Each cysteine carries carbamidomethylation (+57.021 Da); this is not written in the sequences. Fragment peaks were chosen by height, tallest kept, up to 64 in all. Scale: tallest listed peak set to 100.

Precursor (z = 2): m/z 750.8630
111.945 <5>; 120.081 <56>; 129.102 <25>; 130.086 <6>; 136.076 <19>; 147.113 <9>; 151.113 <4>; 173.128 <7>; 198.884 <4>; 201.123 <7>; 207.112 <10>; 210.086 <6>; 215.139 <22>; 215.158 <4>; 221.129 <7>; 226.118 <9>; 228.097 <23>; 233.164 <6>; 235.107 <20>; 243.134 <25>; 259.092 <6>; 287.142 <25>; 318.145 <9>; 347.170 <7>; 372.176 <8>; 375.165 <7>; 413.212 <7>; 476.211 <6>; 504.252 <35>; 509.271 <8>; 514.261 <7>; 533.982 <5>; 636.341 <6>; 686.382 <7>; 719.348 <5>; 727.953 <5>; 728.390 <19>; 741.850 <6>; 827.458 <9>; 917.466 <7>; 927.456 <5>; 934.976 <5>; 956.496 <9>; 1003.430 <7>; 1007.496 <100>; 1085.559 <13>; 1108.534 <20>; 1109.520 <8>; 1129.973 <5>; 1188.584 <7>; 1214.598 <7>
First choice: [Acetyl]-MIEEEVTLTHEK
ID confidence: secure
Chemical formula: C64H105N15O24S
Monoisotopic mass: 1499.7178 Da
Intensity explained: 22%
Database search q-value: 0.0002
Fragment matches:
147.113: y1
413.212: y3
514.261: y4
728.390: y6
827.458: y7
956.496: y8
1085.559: y9
1214.598: y10
287.142: b2
129.102: y1-H2O
130.086: y1-NH3
741.850: precursor-H2O++

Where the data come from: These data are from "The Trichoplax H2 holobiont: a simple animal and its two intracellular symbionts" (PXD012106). Origin (species): Trichoplax sp. H2. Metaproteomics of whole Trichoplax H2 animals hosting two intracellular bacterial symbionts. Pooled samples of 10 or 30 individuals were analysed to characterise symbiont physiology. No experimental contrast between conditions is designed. Sample details: material: whole animals. Digestion enzyme: trypsin. Tandem mass spectra were obtained on Q Exactive by means of HCD fragmentation.